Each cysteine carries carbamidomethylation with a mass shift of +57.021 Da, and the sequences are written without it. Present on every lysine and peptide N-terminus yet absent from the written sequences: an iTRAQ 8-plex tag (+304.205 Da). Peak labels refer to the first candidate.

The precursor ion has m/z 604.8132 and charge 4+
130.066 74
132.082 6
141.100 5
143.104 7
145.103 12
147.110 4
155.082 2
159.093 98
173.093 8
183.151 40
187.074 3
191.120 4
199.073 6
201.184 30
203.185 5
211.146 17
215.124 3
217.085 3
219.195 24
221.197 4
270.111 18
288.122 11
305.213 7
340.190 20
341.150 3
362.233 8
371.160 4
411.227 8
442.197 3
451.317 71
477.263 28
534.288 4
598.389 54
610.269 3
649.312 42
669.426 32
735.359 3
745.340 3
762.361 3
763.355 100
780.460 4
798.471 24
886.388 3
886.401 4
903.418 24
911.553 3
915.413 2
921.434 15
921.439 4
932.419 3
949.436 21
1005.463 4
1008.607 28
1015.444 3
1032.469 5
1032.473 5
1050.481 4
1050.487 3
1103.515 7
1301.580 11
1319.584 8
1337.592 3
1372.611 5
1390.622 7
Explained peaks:
451.317,y1 +K
598.389,y2 +F
669.426,y3 +A
798.471,y4 +E
911.553,y5 +I
1008.607,y6 +P
362.233,b1 +G
477.263,b2 +D
534.288,b3 +G
649.312,b4 +D
763.355,b5 +N
949.436,b6 +W
1050.481,b7 +T
1337.592,b10 +ADT
780.460,y4-H2O
745.340,b5-H2O
1032.469,b7-H2O
1103.515,b8-H2O
1319.584,b10-H2O
1390.622,b11-H2O
735.359,a5
921.439,a6
155.082,int TA-H2O
173.093,int TA
183.151,int PI-CO
187.074,int AD
199.073,int DT-H2O
211.146,int PI
217.085,int DT
270.111,int TAD-H2O
288.122,int TAD
340.190,int PIE
411.227,int APIE
159.093,imm W
305.213,cleaved tag
Candidate peptides:
1. GDGDNWTADTAPIEAFK, probability 99%
Molecular formula: C93[13C]14H162N26[15N]2O35
Share of listed intensity explained: 72%
Observed mass: 2415.224 Da

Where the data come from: The material is from Arachis hypogaea. Experimental condition: run type: fraction series; material: shell; extract: high-pH reversed-phase peptide fraction; itraq channels: mixed treatment conditions. Digestion enzyme: trypsin. The spectra were recorded on TripleTOF 5600.